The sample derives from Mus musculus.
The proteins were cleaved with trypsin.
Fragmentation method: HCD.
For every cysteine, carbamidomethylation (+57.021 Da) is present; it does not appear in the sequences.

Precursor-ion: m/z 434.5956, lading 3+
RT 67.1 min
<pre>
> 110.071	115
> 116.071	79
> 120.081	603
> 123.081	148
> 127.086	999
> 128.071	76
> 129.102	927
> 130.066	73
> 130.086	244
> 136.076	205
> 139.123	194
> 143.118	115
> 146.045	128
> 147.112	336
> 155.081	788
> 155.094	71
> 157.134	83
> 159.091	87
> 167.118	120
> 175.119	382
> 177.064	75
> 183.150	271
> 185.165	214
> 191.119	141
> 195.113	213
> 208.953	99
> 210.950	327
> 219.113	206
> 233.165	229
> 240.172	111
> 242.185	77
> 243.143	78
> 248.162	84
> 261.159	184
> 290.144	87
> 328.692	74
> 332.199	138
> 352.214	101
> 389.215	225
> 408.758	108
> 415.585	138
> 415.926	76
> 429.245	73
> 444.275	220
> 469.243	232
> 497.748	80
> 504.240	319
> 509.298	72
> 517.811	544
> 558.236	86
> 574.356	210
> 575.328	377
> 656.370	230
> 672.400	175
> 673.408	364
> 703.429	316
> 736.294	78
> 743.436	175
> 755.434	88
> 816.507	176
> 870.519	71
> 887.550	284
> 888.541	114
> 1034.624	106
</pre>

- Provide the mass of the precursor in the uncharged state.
  By the relation M = (m/z − 1.00728) × 3, M is 1300.765 Da.

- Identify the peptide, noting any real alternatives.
  - GPIFALKWNKK (98%)

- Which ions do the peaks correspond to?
    120.081 immonium F
  127.086 a(2)
  129.102 y(1)-H2O
  130.086 y(1)-NH3
  147.112 y(1)
  155.081 b(2)
  159.091 immonium W
  191.119 int. FA-CO
  219.113 int. FA
  233.165 int. IF-CO
  240.172 a(3)
  242.185 int. LK
  243.143 int. NK
  261.159 int. IF
  332.199 int. IFA
  352.214 y(5)²⁺
  408.758 y(6)²⁺
  415.585 y(10)³⁺
  444.275 y(7)²⁺
  509.298 y(8)-NH3²⁺
  517.811 y(8)²⁺
  574.356 y(9)²⁺
  575.328 y(4)
  703.429 y(5)
  816.507 y(6)
  870.519 y(7)-NH3
  887.550 y(7)
  1034.624 y(8)